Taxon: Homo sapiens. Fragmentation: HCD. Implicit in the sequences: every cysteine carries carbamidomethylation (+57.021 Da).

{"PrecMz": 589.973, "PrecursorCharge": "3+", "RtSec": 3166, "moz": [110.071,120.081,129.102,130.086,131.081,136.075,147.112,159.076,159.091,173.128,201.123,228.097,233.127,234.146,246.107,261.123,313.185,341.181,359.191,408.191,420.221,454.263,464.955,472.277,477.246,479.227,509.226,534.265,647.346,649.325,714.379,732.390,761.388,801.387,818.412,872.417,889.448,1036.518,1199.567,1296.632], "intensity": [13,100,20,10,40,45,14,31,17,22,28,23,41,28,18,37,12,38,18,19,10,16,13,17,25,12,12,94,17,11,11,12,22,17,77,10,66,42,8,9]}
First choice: SASILPYFAGNLGGWSK
How sure: very high
Lower-ranked matches: none close
Molecular formula: C83H122N20O23; Calculated monoisotopic mass: 1766.8992 Da; Explained intensity: 94%; Bond coverage: 15 of 16; Source protein: Acetyl-coenzyme A thioesterase (ACOT12, Q8WYK0); Taxon: Homo sapiens; Neutral mass: 1766.897 Da
Annotation: 120.081 (imm(F)); 129.102 (y1-H2O); 130.086 (y1-NH3); 131.081 (a2); 136.075 (imm(Y)); 147.112 (y1); 159.076 (b2); 159.091 (imm(W)); 173.128 (SI-CO internal); 201.123 (SI internal); 228.097 (b3-H2O); 233.127 (PY-CO internal); 234.146 (y2); 246.107 (b3); 261.123 (PY internal); 341.181 (b4-H2O); 359.191 (b4); 408.191 (PYF internal); 420.221 (y3); 454.263 (b5-H2O); 472.277 (b5); 477.246 (y4); 479.227 (PYFA internal); 534.265 (y5); 647.346 (y6); 714.379 (b7-H2O); 732.390 (b7); 761.388 (y7); 801.387 (y8-NH3); 818.412 (y8); 872.417 (y9-NH3); 889.448 (y9); 1036.518 (y10); 1199.567 (y11); 1296.632 (y12)